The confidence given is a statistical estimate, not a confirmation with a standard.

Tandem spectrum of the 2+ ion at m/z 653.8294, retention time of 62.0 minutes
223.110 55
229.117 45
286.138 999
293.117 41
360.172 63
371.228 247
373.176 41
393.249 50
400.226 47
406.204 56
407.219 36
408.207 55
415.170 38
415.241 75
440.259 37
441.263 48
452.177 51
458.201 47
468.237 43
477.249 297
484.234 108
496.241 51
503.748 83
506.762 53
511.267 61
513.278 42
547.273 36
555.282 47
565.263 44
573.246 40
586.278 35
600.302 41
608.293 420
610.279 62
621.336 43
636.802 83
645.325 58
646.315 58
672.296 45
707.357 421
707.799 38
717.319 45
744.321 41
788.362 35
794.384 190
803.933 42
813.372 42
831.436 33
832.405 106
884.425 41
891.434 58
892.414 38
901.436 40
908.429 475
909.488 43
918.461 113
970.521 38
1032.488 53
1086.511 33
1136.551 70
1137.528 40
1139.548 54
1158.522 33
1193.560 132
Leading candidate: LGDLNSVMAC(cam)VK [secure]
Modified residues: carbamidomethylation on C10; Precursor error: +1.6 ppm; Measured neutral mass: 1305.644 Da; Residues the ladder does not order: C10-K12
Marked peaks: 229.12 (internal DL), 286.14 (b3), 406.20 (y3), 477.25 (y4), 496.24 (b5-NH3), 511.27 (y9++), 600.30 (b6), 608.29 (y5), 645.33 (parent-NH3++), 707.36 (y6), 794.38 (y7), 813.37 (b8-NH3), 884.43 (b9-NH3), 901.44 (b9), 908.43 (y8), 1136.55 (y10), 1193.56 (y11)

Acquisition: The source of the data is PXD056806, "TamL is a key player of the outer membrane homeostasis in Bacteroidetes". Sample origin: Flavobacterium johnsoniae. Experimental condition: medium: CYE medium. Digestion of the proteins employed trypsin. The instrument in this experiment was timsTOF Pro.